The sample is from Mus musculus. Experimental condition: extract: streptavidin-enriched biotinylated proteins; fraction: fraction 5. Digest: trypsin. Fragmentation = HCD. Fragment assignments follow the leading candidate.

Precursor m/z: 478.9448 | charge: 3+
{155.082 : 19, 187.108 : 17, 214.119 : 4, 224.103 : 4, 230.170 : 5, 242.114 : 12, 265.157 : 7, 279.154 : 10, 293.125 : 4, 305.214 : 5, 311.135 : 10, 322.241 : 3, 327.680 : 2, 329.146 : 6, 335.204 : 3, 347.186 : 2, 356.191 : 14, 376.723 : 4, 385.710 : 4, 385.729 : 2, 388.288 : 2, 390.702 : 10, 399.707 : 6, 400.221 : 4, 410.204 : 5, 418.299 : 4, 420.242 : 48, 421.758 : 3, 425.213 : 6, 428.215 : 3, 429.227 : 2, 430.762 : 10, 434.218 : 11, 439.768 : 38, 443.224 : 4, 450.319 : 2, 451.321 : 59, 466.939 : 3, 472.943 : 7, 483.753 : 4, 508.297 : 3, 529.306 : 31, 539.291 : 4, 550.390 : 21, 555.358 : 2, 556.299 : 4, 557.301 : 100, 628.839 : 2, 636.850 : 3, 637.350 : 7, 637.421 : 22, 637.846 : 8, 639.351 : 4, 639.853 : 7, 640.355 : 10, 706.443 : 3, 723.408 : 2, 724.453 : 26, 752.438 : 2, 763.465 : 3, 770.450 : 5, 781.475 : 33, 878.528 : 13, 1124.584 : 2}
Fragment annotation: 155.082 -> internal PG | 187.108 -> internal SV | 224.103 -> internal PGS-H2O | 242.114 -> internal PGS | 279.154 -> b2^2+ | 305.214 -> whole tag | 327.680 -> b3^2+ | 329.146 -> internal PGSS | 347.186 -> b4-H2O^2+ | 356.191 -> b4^2+ | 390.702 -> b5-H2O^2+ | 399.707 -> b5^2+ | 420.242 -> b1 | 428.215 -> internal PGSSV | 430.762 -> y6-H2O^2+ | 434.218 -> b6-H2O^2+ | 439.768 -> y6^2+ | 443.224 -> b6^2+ | 451.321 -> y1 | 472.943 -> precursor-H2O^3+ | 483.753 -> b7-H2O^2+ | 508.297 -> y7^2+ | 529.306 -> a2 | 539.291 -> b2-H2O | 550.390 -> y2 | 557.301 -> b2 | 637.421 -> y3 | 706.443 -> y4-H2O | 724.453 -> y4 | 763.465 -> y5-H2O | 781.475 -> y5 | 878.528 -> y6
Proposed sequence: [+304.2071]-DHPGSSVK[+304.2071]
Reliability: 0.99
Mass error: +0.1 ppm | Cleavages seen: 7 of 7 | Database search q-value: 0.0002 | From protein: Sodium channel protein type 2 subunit alpha (Scn2a, B1AWN6) | Organism: Mus musculus | Precursor neutral mass: 1433.813 Da